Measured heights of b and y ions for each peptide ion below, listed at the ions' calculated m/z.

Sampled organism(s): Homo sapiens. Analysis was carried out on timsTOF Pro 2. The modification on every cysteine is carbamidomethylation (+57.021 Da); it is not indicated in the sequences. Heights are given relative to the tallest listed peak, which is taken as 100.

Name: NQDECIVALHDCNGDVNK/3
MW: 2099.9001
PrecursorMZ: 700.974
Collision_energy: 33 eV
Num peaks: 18
358.136 40 b3
360.224 69 y3
487.178 13 b4
529.720 49 y9 2+
586.262 84 y10 2+
621.780 51 y11 2+
671.314 100 y12 2+
727.856 48 y13 2+
760.293 40 b6
806.346 32 y7
807.872 48 y14 2+
872.393 29 y15 2+
921.373 30 y8
929.907 38 y16 2+
930.399 30 b8
1058.432 24 y9
1171.516 28 y10
1242.553 15 y11

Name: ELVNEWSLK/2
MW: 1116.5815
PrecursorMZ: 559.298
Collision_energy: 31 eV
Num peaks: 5
347.229 49 y3
533.308 21 y4
662.351 52 y5
776.394 100 y6
875.462 17 y7

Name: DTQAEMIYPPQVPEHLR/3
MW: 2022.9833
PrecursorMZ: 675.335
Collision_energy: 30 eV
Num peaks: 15
345.140 33 b3
416.178 100 b4
536.799 66 y9 2+
545.220 50 b5
618.330 67 y10 2+
651.357 84 y5
674.872 29 y11 2+
676.261 5 b6
740.392 40 y12 2+
750.426 52 y6
789.345 46 b7
952.408 30 b8
975.537 25 y8
1072.590 35 y9
1235.653 45 y10

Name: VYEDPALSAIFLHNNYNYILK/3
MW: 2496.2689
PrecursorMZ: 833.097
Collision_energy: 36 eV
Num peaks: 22
263.139 99 b2
392.182 100 b3
507.209 87 b4
650.387 16 y5
728.877 66 b13 2+
776.420 94 y12 2+
788.383 57 b7
811.938 64 y13 2+
813.451 19 y6
842.920 74 b15 2+
855.454 79 y14 2+
911.996 94 y15 2+
927.493 84 y7
947.515 48 y16 2+
996.041 77 y17 2+
1053.555 71 y18 2+
1063.005 58 b18 2+
1118.076 59 y19 2+
1119.547 61 b19 2+
1178.595 56 y9
1199.608 69 y20 2+
1438.748 34 y11

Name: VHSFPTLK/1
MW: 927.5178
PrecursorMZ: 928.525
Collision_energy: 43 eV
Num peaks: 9
324.167 39 b3
458.297 100 y4
471.235 35 b4
568.288 55 b5
605.366 43 y5
669.336 37 b6
692.398 55 y6
782.420 22 b7
829.457 40 y7

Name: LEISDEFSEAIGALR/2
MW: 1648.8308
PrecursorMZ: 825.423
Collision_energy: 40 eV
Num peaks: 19
243.134 57 b2
288.203 66 y2
356.218 53 b3
416.262 93 y4
443.250 46 b4
529.346 46 y5
558.277 54 b5
600.383 14 y6
687.320 39 b6
729.425 48 y7
816.457 59 y8
834.388 23 b7
921.420 40 b8
963.526 100 y9
1050.463 42 b9
1092.568 31 y10
1207.595 31 y11
1294.627 64 y12
1407.711 41 y13

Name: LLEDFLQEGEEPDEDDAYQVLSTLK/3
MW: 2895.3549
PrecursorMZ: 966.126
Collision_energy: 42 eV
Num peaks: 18
361.245 40 y3
448.277 91 y4
471.245 71 b4
561.361 38 y5
618.313 87 b5
660.429 69 y6
731.397 57 b6
788.488 34 y7
797.386 66 y14 2+
859.456 43 b7
861.907 100 y15 2+
951.551 40 y8
988.499 52 b8
1022.588 40 y9
1137.615 20 y10
1174.563 60 b10
1252.642 66 y11
1303.605 23 b11

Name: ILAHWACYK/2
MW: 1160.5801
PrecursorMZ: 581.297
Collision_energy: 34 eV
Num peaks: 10
310.176 76 y2
435.271 64 b4
470.207 62 y3
541.244 48 y4
621.351 28 b5
692.388 48 b6
727.323 89 y5
864.382 100 y6
935.419 37 y7
1048.503 34 y8

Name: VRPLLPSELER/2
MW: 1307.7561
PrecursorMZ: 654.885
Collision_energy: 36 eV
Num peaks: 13
417.246 84 y3
546.288 66 y4
579.398 97 b5
633.320 100 y5
676.450 61 b6
730.373 74 y6
763.482 56 b7
843.457 33 y7
892.525 26 b8
956.541 54 y8
1005.609 24 b9
1053.594 48 y9
1134.652 41 b10

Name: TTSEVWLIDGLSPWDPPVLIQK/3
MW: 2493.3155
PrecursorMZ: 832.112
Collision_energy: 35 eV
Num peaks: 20
397.760 17 y7 2+
419.177 17 b4
455.274 16 y8 2+
501.340 16 y4
518.246 18 b5
596.840 100 y10 2+
640.356 22 y11 2+
697.461 24 y6
704.325 12 b6
794.513 23 y7
817.409 15 b7
839.464 26 y15 2+
909.540 21 y8
930.493 21 b8
1045.520 8 b9
1095.620 16 y9
1102.542 11 b10
1192.672 16 y10
1279.704 9 y11
1302.658 15 b12

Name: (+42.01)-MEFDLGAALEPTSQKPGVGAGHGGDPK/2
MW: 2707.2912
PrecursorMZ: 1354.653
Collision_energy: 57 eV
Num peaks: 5
450.169 35 b3
473.235 71 y5
565.196 45 b4
667.316 100 y7
1317.603 36 b12

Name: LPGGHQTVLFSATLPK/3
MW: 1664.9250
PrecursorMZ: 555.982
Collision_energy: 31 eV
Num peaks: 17
244.166 33 y2
395.714 66 b8 2+
458.297 34 y4
462.246 46 b5
590.305 25 b6
616.366 100 y6
671.380 57 y12 2+
691.352 47 b7
728.401 41 y14 2+
763.435 32 y7
776.928 85 y15 2+
790.421 39 b8
876.519 41 y8
903.505 47 b9
975.587 25 y9
1050.573 49 b10
1076.635 28 y10

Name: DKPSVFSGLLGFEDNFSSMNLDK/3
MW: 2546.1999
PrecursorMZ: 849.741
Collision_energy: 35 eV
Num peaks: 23
262.140 61 y2
489.267 46 y4
527.282 73 b5
551.301 100 b11 2+
620.307 44 y5
674.351 51 b6
689.356 80 b13 2+
707.339 55 y6
746.870 61 b14 2+
752.325 92 y13 2+
794.371 75 y7
808.867 94 y14 2+
818.404 83 b8
893.919 85 y16 2+
931.488 20 b9
941.440 48 y8
1010.970 94 y18 2+
1044.572 52 b10
1055.483 49 y9
1101.594 52 b11
1170.510 51 y10
1248.662 41 b12
1299.552 25 y11

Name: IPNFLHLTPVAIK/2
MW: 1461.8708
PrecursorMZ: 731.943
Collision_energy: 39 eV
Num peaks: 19
260.197 50 y2
325.187 59 b3
331.234 84 y3
472.255 52 b4
527.355 100 y5
585.340 54 b5
628.403 34 y6
722.398 98 b6
741.487 52 y7
835.482 38 b7
878.546 79 y8
936.530 48 b8
991.630 53 y9
1132.651 32 b10
1138.698 22 y10
1203.688 40 b11
1252.741 14 y11
1316.772 27 b12
1349.794 59 y12